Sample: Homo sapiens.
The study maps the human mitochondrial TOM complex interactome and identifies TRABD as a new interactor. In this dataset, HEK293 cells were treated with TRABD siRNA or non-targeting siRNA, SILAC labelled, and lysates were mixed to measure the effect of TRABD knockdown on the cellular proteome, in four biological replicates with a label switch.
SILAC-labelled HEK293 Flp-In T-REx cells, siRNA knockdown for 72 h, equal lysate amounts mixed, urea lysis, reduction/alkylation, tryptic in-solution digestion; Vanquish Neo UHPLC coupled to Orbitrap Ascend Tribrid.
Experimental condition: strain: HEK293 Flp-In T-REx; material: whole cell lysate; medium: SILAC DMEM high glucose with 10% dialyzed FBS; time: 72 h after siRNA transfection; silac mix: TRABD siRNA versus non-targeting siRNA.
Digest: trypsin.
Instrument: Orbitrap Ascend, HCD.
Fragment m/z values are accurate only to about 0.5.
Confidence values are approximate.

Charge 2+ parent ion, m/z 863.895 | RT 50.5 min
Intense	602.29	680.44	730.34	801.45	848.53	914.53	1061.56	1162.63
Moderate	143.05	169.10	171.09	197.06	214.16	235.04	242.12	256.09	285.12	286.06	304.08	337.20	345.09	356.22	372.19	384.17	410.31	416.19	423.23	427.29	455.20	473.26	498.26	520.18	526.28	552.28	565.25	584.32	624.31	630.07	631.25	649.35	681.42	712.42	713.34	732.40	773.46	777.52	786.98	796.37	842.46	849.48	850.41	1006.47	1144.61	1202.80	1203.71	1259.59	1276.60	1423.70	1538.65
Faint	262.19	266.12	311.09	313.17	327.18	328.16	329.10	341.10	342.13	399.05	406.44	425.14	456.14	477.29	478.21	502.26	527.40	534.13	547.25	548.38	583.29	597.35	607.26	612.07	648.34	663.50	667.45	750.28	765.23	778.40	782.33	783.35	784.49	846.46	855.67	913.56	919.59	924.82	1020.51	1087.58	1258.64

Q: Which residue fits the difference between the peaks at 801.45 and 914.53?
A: For a gap of 113.08, the match is leucine or isoleucine (L/I), with residue mass 113.08.

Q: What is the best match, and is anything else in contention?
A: TSDFNTFLAQEGC(cam)TK(+8), firm

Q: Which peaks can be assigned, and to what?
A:
b2-H2O	171.09
y2	256.09
b3-H2O	286.06
b3	304.08
y3	416.19
a4	423.23
y4-H2O	455.20
y4-H2O 13C	456.14
y4	473.26
b5-H2O	547.25
b5	565.25
y5-H2O	584.32
y5	602.29
b6-H2O	648.34
b6-NH3	649.35
y12^2 or y6-H2O	712.42
y6-NH3	713.34
y6	730.34
y7-H2O	783.35
b7-NH3	796.37
y7	801.45
y8	914.53
y9	1061.56
y10-H2O	1144.61
y10	1162.63
y11-H2O	1258.64
y11-NH3	1259.59
y11	1276.60
y12	1423.70
y13	1538.65

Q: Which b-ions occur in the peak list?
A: b3 and b5.

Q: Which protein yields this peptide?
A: Cysteine and histidine-rich domain-containing protein 1 (CHORDC1, Q9UHD1), residues 199 to 213.

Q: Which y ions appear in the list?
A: y2, y3, y4, y5, y6, y7, y8, y9, y10, y11, y12 and y13.

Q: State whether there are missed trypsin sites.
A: Count: 0.